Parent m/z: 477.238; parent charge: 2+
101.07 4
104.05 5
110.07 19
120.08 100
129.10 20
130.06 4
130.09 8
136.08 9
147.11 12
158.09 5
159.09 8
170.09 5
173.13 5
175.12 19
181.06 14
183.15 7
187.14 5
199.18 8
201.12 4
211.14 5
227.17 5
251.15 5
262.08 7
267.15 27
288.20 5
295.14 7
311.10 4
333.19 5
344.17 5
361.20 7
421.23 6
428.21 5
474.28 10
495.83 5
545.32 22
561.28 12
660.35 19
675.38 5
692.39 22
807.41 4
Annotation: 175.12 (y1 +R), 361.20 (y2 +W), 474.28 (y3 +I), 545.32 (y4 +A), 692.39 (y5 +F), 262.08 (b2 +NM[Oxidation]), 158.09 (y1-NH3), 344.17 (y2-NH3), 104.05 (immonium M), 120.08 (immonium F), 159.09 (immonium W)
Peptide: NM[Oxidation]FAIWR (99%)
PTMs: oxidation on M2 | Elemental formula: C44H64N12O10S | Calculated mass: 952.4589 Da | Intensity explained: 46% | Bonds covered: 5 of 6 | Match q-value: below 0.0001 | Protein match: Large ribosomal subunit protein uL16m (MRPL16, Q9NX20) | Position in protein: 117-123 | Organism: Homo sapiens | Neutral mass: 952.461 Da | Residues whose order the peaks leave open: N1-M2

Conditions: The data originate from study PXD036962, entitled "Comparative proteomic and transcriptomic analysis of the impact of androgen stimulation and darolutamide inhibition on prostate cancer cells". Sample species: Homo sapiens. The sample: strain: VCaP; material: prostate cancer cell line. The protease used was trypsin. The instrument in this experiment was Q Exactive Plus; ions were fragmented by HCD.